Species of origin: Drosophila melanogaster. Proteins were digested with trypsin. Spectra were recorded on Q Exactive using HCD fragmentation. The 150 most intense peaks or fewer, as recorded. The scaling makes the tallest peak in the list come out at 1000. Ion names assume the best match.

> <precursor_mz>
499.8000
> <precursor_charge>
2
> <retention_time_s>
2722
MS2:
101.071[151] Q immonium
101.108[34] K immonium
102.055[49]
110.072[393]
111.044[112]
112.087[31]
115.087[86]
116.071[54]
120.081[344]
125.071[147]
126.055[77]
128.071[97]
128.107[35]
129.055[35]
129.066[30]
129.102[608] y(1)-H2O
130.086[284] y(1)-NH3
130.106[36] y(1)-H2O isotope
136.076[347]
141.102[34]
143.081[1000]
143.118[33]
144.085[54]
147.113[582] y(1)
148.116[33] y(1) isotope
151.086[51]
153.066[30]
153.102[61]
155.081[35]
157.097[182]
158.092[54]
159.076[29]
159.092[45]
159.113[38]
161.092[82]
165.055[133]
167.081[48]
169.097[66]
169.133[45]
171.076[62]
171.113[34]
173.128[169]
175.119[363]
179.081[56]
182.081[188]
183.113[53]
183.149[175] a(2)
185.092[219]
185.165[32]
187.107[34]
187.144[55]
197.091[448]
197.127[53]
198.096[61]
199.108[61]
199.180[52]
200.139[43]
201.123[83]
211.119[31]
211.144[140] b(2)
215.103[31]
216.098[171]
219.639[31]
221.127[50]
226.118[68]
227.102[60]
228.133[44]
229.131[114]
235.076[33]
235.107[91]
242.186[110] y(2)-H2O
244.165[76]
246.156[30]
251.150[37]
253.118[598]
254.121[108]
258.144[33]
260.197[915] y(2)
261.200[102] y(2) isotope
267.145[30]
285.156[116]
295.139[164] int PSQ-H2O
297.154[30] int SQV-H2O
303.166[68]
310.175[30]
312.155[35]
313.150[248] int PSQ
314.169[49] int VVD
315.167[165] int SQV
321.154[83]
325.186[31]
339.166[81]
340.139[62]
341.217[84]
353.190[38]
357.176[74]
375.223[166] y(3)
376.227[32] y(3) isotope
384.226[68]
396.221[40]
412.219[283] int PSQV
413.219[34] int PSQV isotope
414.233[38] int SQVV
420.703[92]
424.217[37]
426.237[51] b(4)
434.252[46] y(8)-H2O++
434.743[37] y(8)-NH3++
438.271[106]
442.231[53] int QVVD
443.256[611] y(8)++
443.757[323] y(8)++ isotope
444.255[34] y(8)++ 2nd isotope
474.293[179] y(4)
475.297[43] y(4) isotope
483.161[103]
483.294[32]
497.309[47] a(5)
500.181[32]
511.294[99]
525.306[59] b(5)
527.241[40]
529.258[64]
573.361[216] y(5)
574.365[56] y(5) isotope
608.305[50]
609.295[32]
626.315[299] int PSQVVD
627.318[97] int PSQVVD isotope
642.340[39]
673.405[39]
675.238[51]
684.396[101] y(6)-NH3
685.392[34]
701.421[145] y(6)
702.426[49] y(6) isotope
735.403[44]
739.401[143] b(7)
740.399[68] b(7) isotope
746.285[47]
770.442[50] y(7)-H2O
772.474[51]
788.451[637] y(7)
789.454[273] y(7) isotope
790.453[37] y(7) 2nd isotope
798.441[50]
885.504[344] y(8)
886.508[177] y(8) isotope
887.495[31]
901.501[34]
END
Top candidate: IPSQVVDLK (prob. 0.99)
Mods: none
Precursor mass error: +4.7 ppm
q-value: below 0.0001
Observed mass: 997.585 Da
Order taken from the database: none